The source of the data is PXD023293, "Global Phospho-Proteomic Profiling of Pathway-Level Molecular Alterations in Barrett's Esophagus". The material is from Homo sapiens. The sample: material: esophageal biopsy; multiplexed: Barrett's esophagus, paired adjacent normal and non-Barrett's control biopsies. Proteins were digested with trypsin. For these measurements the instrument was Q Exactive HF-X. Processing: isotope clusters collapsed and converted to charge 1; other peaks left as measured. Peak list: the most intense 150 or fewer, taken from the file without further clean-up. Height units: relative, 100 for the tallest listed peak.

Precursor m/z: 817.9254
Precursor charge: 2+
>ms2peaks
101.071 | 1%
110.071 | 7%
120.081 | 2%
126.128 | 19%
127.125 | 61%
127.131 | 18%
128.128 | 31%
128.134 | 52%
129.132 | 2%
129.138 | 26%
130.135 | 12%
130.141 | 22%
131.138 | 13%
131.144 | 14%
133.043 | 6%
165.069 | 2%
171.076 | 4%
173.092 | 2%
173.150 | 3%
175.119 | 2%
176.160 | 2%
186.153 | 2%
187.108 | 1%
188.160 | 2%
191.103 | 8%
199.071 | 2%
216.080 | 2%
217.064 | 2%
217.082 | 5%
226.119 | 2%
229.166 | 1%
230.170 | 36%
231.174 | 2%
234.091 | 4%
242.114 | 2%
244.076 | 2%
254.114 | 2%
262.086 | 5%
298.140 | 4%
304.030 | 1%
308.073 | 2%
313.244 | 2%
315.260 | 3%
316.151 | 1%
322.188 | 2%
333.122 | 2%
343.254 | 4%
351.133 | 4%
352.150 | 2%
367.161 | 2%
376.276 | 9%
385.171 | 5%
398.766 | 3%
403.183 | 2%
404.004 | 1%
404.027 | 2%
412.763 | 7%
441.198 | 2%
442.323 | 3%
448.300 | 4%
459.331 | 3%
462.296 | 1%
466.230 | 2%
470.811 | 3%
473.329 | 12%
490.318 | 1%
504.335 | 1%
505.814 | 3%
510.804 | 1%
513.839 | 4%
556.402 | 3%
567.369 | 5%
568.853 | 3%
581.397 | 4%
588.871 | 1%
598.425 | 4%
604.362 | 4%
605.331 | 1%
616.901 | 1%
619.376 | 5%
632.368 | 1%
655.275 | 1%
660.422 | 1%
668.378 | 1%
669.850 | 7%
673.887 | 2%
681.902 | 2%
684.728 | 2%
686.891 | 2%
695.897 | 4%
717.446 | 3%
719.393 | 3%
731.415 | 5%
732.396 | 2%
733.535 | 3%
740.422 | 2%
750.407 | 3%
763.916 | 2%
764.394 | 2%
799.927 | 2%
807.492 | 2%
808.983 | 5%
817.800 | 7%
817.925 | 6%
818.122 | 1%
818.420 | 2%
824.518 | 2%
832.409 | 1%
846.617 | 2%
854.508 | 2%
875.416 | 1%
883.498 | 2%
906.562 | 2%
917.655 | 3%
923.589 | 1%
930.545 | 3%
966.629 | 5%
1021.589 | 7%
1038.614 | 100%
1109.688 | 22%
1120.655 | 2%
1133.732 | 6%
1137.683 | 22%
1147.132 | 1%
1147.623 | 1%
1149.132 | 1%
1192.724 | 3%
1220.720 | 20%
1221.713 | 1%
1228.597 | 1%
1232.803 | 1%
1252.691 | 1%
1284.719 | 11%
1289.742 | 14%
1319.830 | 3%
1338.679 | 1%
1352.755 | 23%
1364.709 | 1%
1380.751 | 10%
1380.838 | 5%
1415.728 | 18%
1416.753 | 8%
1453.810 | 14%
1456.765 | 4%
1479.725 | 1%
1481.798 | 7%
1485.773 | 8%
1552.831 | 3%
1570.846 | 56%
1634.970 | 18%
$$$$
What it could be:
* (tmt)-LVRPEVDVM(ox)C(cam)TA (very high)
Elemental formula: C66[13C]4H120N17[15N]O22S2; Monoisotopic mass: 1633.8371 Da; Precursor mass error: -0.5 ppm; Share of listed intensity explained: 57%; Bond coverage: 9 of 11; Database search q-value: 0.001; Protein's organism: Homo sapiens; Measured neutral mass: 1633.836 Da; Specificity: one end was not made by the enzyme
Marked peaks: 1038.614 -> b7, 127.125 -> reporter ion, 128.134 -> reporter ion, 230.170 -> whole tag, 128.128 -> reporter ion, 129.138 -> reporter ion, 1109.688 -> a8, 130.141 -> reporter ion, 1137.683 -> b8, 1220.720 -> b9-CH4SO, 126.128 -> reporter ion, 127.131 -> reporter ion, 131.144 -> reporter ion, 131.138 -> reporter ion, 130.135 -> reporter ion, 1284.719 -> b9, 1380.751 -> b10-CH4SO, 191.103 -> y2, 1021.589 -> b7-NH3, 1481.798 -> b11-CH4SO, 133.043 -> C(cam) immonium, 817.925 -> precursor^2, 581.397 -> b3-NH3, 351.133 -> y3, 343.254 -> b1, 598.425 -> b3, 442.323 -> b2, 315.260 -> a1, 807.492 -> b5-NH3, 231.174 -> whole tag isotope, 441.198 -> internal PEVD, 824.518 -> b5, 818.420 -> precursor^2 isotope, 129.132 -> reporter ion, 333.122 -> y3-H2O, 906.562 -> b6-NH3, 173.092 -> y2-H2O, 1120.655 -> b8-NH3, 764.394 -> b11-H2O^2, 923.589 -> b6, 1228.597 -> y11-CH4SO, 462.296 -> b6^2, 510.804 -> b7-H2O^2